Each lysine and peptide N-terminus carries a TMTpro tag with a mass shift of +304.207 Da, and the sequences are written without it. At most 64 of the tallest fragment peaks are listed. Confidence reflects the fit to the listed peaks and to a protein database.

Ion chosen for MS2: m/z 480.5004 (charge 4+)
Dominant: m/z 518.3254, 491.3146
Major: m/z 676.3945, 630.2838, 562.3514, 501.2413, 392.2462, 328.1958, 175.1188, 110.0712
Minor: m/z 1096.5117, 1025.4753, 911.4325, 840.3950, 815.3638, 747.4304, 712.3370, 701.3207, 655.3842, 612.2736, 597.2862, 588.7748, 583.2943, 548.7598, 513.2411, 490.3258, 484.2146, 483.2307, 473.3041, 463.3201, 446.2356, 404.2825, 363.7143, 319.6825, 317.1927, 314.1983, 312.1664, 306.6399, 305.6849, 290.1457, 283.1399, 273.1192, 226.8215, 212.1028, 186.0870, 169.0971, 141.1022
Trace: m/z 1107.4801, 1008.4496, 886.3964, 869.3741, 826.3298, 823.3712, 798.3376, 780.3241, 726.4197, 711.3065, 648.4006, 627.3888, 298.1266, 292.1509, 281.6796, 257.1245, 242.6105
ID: VNHAPANAQEHEAAR (99%)
Chemical formula: C74[13C]7H128N26[15N]2O26 | Precursor error: -0.3 ppm | Backbone bonds with an ion: 13 of 14 | Neutral mass: 1917.972 Da | Order taken from the database: none
Assignments: imm(H) at 110.0712 | int(AP-CO) at 141.1022 | int(AP) at 169.0971 | y1+ at 175.1188 | int(AN) at 186.0870 | int(ANA) at 257.1245 | int(PAN) at 283.1399 | y5++ at 292.1509 | y3+ at 317.1927 | b3-NH3++ at 319.6825 | b3++ at 328.1958 | b4++ at 363.7143 | b1+ at 404.2825 | y4+ at 446.2356 | a2+ at 490.3258 | y9++ at 513.2411 | b2+ at 518.3254 | y10++ at 548.7598 | y5+ at 583.2943 | y11-NH3++ at 588.7748 | y11++ at 597.2862 | a3+ at 627.3888 | b3+ at 655.3842 | y6+ at 712.3370 | b4+ at 726.4197 | y7-NH3+ at 823.3712 | y7+ at 840.3950 | y8+ at 911.4325 | y9-NH3+ at 1008.4496 | y9+ at 1025.4753 | y10+ at 1096.5117

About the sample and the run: Digestion enzyme: trypsin. Measurements were performed with Orbitrap Fusion Lumos as the instrument.